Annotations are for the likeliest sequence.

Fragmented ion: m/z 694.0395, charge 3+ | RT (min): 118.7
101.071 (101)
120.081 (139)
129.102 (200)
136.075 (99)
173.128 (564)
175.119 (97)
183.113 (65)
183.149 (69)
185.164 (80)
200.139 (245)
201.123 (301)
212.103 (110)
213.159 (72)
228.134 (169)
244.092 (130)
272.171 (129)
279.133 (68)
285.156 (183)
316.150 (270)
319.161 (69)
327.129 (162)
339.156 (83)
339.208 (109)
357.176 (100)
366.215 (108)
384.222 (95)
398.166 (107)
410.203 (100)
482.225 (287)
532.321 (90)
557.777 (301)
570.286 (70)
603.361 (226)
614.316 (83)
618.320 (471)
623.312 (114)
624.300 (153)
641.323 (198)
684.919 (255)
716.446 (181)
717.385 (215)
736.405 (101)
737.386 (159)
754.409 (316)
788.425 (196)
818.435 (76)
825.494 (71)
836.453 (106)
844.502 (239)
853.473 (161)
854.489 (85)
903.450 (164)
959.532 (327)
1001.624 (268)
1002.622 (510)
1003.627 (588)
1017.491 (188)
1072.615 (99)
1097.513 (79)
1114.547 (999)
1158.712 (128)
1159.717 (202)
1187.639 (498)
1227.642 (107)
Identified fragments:
175.119 → y1
618.320 → y5
717.385 → y6
788.425 → y7
903.450 → y8
1017.491 → y9
1114.547 → y10
557.777 → y10++
1227.642 → y11
614.316 → y11++
244.092 → b2
357.176 → b3
570.286 → b6
641.323 → b7
754.409 → b8
853.473 → b9
1097.513 → y10-NH3
818.435 → y16-NH3++
410.203 → b4-H2O
482.225 → b5-NH3
623.312 → b7-H2O
624.300 → b7-NH3
736.405 → b8-H2O
737.386 → b8-NH3
836.453 → b9-NH3
185.164 → internal LV-CO
200.139 → internal NL-CO
212.103 → internal PN
213.159 → internal LV
228.134 → internal NL
285.156 → internal AAAA
316.150 → internal VSE
327.129 → internal PND
398.166 → internal PNDA
Proposed peptides: {"ENLAAAALVLPNDAVSELNR": "very strong, 98%"}
Precursor error: +0.3 ppm
Share of listed intensity explained: 52%
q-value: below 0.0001

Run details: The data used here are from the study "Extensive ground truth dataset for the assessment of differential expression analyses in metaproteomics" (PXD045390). Digested with trypsin. These are HCD spectra acquired on Orbitrap Exploris 480.